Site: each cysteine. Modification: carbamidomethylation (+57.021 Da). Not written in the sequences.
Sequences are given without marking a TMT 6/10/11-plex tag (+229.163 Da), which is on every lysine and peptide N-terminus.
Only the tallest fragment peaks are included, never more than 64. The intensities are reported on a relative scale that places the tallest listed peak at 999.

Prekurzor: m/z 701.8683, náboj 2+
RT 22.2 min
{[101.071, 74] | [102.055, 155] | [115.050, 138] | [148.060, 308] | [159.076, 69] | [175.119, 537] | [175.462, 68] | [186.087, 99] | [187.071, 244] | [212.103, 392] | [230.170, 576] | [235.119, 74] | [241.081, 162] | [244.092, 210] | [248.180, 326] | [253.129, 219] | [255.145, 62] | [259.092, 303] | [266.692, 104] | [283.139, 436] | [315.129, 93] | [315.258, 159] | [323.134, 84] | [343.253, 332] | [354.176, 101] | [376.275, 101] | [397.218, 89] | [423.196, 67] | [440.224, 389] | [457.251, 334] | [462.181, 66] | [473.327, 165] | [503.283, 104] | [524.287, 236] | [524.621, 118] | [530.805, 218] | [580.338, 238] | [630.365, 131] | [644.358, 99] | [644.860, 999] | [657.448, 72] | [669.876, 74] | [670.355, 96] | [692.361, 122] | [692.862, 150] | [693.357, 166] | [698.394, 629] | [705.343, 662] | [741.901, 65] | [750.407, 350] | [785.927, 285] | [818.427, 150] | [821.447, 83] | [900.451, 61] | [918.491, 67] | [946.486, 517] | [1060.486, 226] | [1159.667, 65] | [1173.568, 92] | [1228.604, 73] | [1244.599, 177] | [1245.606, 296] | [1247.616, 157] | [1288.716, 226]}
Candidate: LCSDLQPGQR (high)
Molecular formula: C55[13C]4H100N17[15N]O19S
Share of listed intensity explained: 41%
Marked peaks:
{[101.071, 74] "Imm-Q" | [102.055, 155] "?" | [115.050, 138] "?" | [148.060, 308] "?" | [159.076, 69] "?" | [175.119, 537] "y1" | [175.462, 68] "?" | [186.087, 99] "?" | [187.071, 244] "?" | [212.103, 392] "?" | [230.170, 576] "intact tag" | [235.119, 74] "?" | [241.081, 162] "?" | [244.092, 210] "?" | [248.180, 326] "?" | [253.129, 219] "?" | [255.145, 62] "?" | [259.092, 303] "?" | [266.692, 104] "?" | [283.139, 436] "internal QPG" | [315.129, 93] "?" | [315.258, 159] "a1" | [323.134, 84] "?" | [343.253, 332] "b1" | [354.176, 101] "?" | [376.275, 101] "?" | [397.218, 89] "?" | [423.196, 67] "?" | [440.224, 389] "y4-NH3" | [457.251, 334] "y4" | [462.181, 66] "?" | [473.327, 165] "?" | [503.283, 104] "b2" | [524.287, 236] "?" | [524.621, 118] "?" | [530.805, 218] "?" | [580.338, 238] "?" | [630.365, 131] "?" | [644.358, 99] "?" | [644.860, 999] "?" | [657.448, 72] "?" | [669.876, 74] "?" | [670.355, 96] "?" | [692.361, 122] "?" | [692.862, 150] "p-H2O²⁺" | [693.357, 166] "p-NH3²⁺" | [698.394, 629] "y6" | [705.343, 662] "b4" | [741.901, 65] "?" | [750.407, 350] "?" | [785.927, 285] "?" | [818.427, 150] "b5" | [821.447, 83] "?" | [900.451, 61] "y8" | [918.491, 67] "a6" | [946.486, 517] "b6" | [1060.486, 226] "y9" | [1159.667, 65] "?" | [1173.568, 92] "?" | [1228.604, 73] "?" | [1244.599, 177] "?" | [1245.606, 296] "?" | [1247.616, 157] "?" | [1288.716, 226] "?"}

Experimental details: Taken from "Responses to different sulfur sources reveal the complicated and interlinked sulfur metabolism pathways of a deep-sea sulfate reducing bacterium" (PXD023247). The sample was sourced from Oceanidesulfovibrio marinus. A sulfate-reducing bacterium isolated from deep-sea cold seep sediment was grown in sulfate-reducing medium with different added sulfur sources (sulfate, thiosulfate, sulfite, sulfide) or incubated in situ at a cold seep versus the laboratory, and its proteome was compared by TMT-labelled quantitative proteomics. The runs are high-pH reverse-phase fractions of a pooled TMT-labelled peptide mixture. Conditions of this sample: run type: fraction series; strain: CS1; material: cells. Digestion enzyme: trypsin. These are HCD spectra acquired on Q Exactive Plus.